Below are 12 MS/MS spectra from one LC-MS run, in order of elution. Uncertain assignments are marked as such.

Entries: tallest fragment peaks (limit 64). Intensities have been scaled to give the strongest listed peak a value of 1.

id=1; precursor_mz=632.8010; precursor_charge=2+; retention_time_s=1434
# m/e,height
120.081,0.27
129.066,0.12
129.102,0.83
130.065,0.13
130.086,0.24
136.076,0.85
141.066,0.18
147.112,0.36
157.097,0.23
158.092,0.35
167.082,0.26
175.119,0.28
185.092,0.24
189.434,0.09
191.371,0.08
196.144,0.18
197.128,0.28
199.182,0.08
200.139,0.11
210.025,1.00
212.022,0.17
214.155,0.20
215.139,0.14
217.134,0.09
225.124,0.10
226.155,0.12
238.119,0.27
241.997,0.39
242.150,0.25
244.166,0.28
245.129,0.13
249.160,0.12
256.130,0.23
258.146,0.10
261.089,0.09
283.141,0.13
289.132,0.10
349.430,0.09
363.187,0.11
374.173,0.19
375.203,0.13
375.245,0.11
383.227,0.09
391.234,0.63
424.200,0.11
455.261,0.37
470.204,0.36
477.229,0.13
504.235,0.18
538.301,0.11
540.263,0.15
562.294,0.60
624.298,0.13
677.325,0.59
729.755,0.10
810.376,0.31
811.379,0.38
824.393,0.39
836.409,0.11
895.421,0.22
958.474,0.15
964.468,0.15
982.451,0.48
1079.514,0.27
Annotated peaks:
175.119 y1
562.294 y5
677.325 y6
824.393 y7
895.421 y8
982.451 y9
1079.514 y10
540.263 y10++
283.141 b3
158.092 a2
624.298 parent-NH3++
238.119 int APS-H2O
256.130 int APS
120.081 F immonium
Leading candidate: NAPSAFN[+0.9840]SQTAR
Est. probability: 99%

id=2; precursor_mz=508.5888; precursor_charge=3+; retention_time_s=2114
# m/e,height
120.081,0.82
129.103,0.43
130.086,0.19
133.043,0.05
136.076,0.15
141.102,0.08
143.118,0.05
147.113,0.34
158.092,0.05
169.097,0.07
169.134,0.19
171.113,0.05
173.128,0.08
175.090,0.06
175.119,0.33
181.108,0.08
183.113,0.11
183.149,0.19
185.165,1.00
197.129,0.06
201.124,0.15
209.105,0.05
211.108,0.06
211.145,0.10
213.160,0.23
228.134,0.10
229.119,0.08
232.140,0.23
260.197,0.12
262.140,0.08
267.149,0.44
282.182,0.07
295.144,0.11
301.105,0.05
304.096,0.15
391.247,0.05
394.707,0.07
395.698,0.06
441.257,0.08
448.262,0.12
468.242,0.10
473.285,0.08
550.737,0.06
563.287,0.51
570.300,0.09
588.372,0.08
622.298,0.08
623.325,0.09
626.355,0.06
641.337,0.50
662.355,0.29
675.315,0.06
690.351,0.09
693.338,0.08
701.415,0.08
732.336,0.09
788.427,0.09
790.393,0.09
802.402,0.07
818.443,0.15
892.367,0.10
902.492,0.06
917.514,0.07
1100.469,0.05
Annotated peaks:
147.113 y1
262.140 y2
181.108 y3++
675.315 y6
732.336 y7
892.367 y8
1100.469 y10
550.737 y10++
213.160 b2
129.103 y1-H2O
130.086 y1-NH3
185.165 a2
282.182 int PIA
133.043 C(cam) immonium
Leading candidate: VIPIAHC[+57.0215]GPGC[+57.0215]VDK with an M+1 precursor
Est. probability: 99%

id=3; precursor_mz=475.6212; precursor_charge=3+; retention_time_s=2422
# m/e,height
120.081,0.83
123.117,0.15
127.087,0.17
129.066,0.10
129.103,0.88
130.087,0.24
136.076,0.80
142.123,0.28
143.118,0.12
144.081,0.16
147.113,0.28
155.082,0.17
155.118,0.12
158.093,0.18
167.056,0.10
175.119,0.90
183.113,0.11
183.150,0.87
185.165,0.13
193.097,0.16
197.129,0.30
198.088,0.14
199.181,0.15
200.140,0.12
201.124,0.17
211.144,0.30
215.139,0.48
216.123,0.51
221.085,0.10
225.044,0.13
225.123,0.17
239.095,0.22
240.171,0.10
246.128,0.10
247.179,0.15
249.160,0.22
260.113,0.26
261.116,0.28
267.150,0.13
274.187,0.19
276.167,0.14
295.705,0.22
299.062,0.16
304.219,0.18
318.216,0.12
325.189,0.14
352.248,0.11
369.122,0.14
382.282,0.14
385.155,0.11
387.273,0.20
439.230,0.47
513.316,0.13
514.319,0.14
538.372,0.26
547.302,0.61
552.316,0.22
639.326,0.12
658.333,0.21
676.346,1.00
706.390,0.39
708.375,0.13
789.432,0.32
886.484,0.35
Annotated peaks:
175.119 y1
274.187 y2
387.273 y3
547.302 y4
676.346 y5
789.432 y6
886.484 y7
200.140 b2
538.372 b5
318.216 b6++
158.093 y1-NH3
658.333 y5-H2O
183.113 b2-NH3
Leading candidate: KAKPLPIEC[+57.0215]IVR with an M+1 precursor
Est. probability: 99%

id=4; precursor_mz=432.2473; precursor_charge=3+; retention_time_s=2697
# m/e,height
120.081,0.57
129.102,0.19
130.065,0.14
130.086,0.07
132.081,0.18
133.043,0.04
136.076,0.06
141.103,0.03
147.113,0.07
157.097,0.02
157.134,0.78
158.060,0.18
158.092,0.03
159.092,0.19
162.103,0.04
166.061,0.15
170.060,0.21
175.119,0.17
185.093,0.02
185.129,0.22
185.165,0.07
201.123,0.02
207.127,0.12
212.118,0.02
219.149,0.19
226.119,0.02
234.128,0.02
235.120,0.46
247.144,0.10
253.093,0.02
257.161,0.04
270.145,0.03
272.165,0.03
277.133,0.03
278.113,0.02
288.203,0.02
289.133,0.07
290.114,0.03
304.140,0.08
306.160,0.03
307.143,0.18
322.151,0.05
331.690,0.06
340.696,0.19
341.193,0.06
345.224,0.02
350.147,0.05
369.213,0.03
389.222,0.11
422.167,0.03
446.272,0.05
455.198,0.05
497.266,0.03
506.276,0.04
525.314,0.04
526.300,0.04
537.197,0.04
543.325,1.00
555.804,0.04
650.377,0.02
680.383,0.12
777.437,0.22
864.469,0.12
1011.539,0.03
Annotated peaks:
175.119 y1
345.224 y3
446.272 y4
543.325 y5
272.165 y5++
680.383 y6
340.696 y6++
777.437 y7
389.222 y7++
864.469 y8
1011.539 y9
506.276 y9++
555.804 y10++
185.129 b2
158.092 y1-NH3
257.161 y2-NH3
525.314 y5-H2O
526.300 y5-NH3
331.690 y6-H2O++
497.266 y9-H2O++
157.134 a2
157.097 int SP-CO
185.093 int SP
219.149 int VF-CO
235.120 int PH
247.144 int VF
270.145 int PTA
304.140 int SPH-H2O
322.151 int SPH
369.213 int PTAV
120.081 F immonium
Leading candidate: AIVFSPHPTAVR
Est. probability: 99%

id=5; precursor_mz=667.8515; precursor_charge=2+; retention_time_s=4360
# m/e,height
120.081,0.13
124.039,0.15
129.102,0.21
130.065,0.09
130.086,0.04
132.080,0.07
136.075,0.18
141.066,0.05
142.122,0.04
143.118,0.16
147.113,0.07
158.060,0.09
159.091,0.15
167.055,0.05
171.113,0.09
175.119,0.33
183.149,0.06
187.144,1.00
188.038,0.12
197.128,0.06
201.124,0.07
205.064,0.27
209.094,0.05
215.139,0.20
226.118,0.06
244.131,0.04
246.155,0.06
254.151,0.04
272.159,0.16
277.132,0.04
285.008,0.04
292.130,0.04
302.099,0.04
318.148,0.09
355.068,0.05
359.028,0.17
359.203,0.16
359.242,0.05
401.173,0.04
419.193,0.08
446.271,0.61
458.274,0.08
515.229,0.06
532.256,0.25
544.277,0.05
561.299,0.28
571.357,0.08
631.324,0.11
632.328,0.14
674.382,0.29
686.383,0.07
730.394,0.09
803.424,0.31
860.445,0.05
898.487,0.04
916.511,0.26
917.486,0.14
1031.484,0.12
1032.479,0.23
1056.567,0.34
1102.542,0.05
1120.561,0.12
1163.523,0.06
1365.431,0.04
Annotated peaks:
175.119 y1
246.155 y2
359.242 y3
446.271 y4
561.299 y5
674.382 y6
803.424 y7
916.511 y8
1120.561 y10
215.139 b2
272.159 b3
419.193 b4
544.277 y5-NH3
1056.567 y10-CH4SO
197.128 b2-H2O
254.151 b3-H2O
187.144 a2
143.118 int IG-CO
171.113 int IG
201.124 int SI
205.064 int GM[+15.9949]
318.148 int IGM[+15.9949]
Leading candidate: TIGM[+15.9949]IELN[+0.9840]SIAR
Est. probability: 99%

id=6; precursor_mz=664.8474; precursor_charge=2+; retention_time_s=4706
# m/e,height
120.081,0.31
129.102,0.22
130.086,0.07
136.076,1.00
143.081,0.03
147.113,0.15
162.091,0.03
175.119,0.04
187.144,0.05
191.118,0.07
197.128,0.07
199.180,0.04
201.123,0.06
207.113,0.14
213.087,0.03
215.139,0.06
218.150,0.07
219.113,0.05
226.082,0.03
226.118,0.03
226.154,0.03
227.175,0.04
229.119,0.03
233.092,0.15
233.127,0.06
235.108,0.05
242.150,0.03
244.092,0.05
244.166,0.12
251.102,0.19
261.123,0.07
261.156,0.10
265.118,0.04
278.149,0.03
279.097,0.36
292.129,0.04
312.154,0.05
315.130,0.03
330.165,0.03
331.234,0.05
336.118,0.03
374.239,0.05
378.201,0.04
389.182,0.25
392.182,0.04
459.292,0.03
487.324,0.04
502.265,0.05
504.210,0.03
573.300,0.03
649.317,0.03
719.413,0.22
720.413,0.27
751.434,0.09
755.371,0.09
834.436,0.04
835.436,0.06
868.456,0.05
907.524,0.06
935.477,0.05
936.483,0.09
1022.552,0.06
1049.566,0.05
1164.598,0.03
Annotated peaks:
147.113 y1
261.156 y2
374.239 y3
487.324 y4
751.434 y6
907.524 y8
1022.552 y9
143.081 b2
129.102 y1-H2O
130.086 y1-NH3
278.149 a3
336.118 int YDG
378.201 int TYL
136.076 Y immonium
Leading candidate: AAYDGVTYLINK with an M+1 precursor
Est. probability: 98%

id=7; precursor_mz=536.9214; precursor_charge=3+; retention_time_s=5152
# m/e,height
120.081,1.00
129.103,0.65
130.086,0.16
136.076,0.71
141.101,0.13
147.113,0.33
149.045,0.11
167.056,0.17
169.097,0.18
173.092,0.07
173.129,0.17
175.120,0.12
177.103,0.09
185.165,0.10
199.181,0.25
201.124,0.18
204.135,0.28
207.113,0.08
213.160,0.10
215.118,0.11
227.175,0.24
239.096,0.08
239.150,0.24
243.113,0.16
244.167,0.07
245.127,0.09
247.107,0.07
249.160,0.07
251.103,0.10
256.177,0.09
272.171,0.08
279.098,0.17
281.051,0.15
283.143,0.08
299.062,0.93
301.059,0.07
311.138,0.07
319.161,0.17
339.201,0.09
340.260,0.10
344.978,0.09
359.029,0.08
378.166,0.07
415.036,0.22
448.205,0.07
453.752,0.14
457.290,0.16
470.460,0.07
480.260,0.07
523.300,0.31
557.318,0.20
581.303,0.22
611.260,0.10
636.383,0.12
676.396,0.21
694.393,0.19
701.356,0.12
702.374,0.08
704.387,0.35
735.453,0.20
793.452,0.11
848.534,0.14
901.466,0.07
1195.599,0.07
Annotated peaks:
147.113 y1
204.135 y2
319.161 y3
448.205 y4
611.260 y5
256.177 b2
557.318 b5
704.387 b6
129.103 y1-H2O
130.086 y1-NH3
239.150 b2-NH3
676.396 a6
120.081 F immonium
136.076 Y immonium
Leading candidate: VRPFGFM[+15.9949]FYEN[+0.9840]GK
Est. probability: 99%

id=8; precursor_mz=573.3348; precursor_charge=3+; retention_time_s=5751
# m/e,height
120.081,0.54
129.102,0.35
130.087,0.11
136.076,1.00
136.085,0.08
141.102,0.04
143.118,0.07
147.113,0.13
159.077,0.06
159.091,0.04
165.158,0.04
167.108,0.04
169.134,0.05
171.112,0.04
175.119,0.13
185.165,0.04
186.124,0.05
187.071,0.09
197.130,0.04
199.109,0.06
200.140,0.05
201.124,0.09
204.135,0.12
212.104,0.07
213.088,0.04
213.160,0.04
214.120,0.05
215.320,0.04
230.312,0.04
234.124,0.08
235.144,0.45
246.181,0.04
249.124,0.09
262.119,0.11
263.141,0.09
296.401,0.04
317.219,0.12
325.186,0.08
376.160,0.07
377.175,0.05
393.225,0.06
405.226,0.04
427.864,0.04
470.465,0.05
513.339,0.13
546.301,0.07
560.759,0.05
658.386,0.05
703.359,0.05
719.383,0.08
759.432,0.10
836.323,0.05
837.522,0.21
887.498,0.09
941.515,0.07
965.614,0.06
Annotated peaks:
147.113 y1
204.135 y2
317.219 y3
513.339 y5
837.522 y8
965.614 y9
263.141 b2
129.102 y1-H2O
130.087 y1-NH3
186.124 y2-H2O
235.144 a2
143.118 int LG-CO
169.134 int PV-CO
171.112 int LG
185.165 int VL-CO
197.130 int PV
212.104 int PN
213.160 int VL
214.120 int VN
234.124 int NF-CO
262.119 int NF
325.186 int PNL
376.160 int NFN
120.081 F immonium
136.076 Y immonium
Leading candidate: YVNFNIKPNLPVLGK with an M+2 precursor
Est. probability: 98%

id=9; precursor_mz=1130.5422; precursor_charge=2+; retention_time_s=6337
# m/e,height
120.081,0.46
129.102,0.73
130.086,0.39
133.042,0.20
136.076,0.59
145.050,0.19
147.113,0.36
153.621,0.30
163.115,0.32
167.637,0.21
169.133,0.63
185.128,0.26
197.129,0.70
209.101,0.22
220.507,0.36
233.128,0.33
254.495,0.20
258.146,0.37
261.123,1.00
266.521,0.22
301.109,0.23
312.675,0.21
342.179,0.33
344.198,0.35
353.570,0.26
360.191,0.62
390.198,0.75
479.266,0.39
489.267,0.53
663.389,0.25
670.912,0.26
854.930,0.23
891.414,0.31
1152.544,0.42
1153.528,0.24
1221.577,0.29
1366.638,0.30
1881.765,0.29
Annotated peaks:
147.113 y1
390.198 y3
489.267 y4
891.414 y7
1152.544 y9
261.123 b2
360.191 b3
1221.577 b11
129.102 y1-H2O
130.086 y1-NH3
258.146 y2-H2O
342.179 b3-H2O
233.128 a2
169.133 int PV-CO
197.129 int PV
344.198 int PVF
120.081 F immonium
133.042 C(cam) immonium
136.076 Y immonium
Leading candidate: YPVFTQGTNVNFC[+57.0215]EIVNEK with an M+1 precursor
Est. probability: 80%
Competing matches: YPVFTQGTN[+0.9840]VNFC[+57.0215]EIVNEK (5%); something else (15%)

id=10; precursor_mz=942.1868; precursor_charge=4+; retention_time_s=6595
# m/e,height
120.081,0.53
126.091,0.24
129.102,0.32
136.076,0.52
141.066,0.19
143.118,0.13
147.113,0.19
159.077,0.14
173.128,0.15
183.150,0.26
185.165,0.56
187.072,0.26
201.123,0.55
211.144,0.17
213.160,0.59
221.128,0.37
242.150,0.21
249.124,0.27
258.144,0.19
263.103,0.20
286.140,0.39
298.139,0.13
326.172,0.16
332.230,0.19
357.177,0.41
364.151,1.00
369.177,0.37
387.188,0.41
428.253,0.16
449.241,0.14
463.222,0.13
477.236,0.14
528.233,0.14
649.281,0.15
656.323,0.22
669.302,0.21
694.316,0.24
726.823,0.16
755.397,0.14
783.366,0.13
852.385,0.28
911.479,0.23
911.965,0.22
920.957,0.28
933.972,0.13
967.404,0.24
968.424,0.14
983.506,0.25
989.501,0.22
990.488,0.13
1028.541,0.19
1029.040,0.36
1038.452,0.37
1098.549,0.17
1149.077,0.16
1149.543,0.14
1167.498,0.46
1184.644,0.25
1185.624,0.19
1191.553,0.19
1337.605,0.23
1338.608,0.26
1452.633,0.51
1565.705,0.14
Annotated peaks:
147.113 y1
332.230 y3
694.316 y6
852.385 y8
967.404 y9
1038.452 y10
1167.498 y11
1337.605 y13
669.302 y13++
1452.633 y14
726.823 y14++
1565.705 y15
783.366 y15++
187.072 b2
286.140 b3
387.188 b4
649.281 b6
129.102 y1-H2O
369.177 b4-H2O
159.077 a2
258.144 a3
326.172 int DLP
364.151 int TFD
463.222 int DVTF
477.236 int TFDL
528.233 int PIDSD
656.323 int PIDSDK
120.081 F immonium
136.076 Y immonium
1338.608 y13 M+1
Leading candidate: ADVTFDLPIDSDKVYASDFTLN[+0.9840]GIEADSASC[+57.0215]DGKK
Est. probability: 90%

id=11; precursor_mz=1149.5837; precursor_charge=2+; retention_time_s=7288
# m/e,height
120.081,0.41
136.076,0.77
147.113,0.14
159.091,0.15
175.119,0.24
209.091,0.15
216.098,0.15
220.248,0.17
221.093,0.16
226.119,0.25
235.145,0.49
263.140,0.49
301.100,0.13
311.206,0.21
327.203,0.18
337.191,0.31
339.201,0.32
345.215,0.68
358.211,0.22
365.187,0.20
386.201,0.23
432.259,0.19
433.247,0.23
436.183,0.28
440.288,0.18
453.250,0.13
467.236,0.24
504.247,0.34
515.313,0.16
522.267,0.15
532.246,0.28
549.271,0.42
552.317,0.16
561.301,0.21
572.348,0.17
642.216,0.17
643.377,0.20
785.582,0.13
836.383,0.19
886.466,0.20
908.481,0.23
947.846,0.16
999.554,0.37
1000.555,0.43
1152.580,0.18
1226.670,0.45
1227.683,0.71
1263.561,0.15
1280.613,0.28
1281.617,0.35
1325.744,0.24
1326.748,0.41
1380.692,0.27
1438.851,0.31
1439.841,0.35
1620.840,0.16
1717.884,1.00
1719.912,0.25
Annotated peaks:
175.119 y1
432.259 y4
561.301 y5
908.481 y8
1280.613 y11
1620.840 y15
1717.884 y16
263.140 b2
433.247 b4
358.211 b3-H2O
235.145 a2
226.119 int PAG
339.201 int PAGL
120.081 F immonium
136.076 Y immonium
1281.617 y11 M+1
Leading candidate: YVIGFPAGLVENESLFESAVR with an M+1 precursor
Est. probability: 70%
Competing matches: YVIGFPAGLVEN[+0.9840]ESLFESAVR (20%)

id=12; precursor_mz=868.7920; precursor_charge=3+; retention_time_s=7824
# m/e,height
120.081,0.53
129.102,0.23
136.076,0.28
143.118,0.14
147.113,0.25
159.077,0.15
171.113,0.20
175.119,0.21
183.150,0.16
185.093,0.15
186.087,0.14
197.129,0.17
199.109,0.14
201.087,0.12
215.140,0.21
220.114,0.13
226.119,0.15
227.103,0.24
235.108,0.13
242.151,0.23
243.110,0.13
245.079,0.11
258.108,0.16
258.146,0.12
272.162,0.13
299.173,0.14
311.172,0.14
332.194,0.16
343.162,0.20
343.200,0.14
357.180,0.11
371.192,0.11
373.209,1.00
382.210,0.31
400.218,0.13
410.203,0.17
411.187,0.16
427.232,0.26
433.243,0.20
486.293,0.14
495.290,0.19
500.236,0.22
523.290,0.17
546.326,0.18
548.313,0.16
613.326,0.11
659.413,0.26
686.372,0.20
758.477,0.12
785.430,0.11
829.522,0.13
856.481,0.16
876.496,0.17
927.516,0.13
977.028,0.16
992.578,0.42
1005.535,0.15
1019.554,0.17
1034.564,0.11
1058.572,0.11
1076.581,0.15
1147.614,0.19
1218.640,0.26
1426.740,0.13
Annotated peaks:
147.113 y1
686.372 y6
856.481 y8
927.516 y9
159.077 b2
272.162 b3
400.218 b4
129.102 y1-H2O
382.210 b4-H2O
120.081 F immonium
Leading candidate: SALQNAASVAATFLTTEAAVVDIPDK with an M+1 precursor
Est. probability: 90%

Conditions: A chain-elongating enrichment culture dominated by Clostridium kluyveri was grown in batch bioreactors with ethanol as the only substrate (or with added acetate or butyrate) to test whether the catabolic stoichiometry shifts, for example to direct ethanol-to-hexanoate conversion. Whole-cell shotgun proteomics compared biomass from the inoculum with samples taken at the start of later metabolic phases of the ethanol-only batch, each injected in technical replicate. Sample conditions: organism: Clostridium kluyveri-dominated enrichment culture; material: cell pellet; medium: mineral medium. The digestion used trypsin. Fragmentation was carried out by HCD, with Q Exactive as the instrument.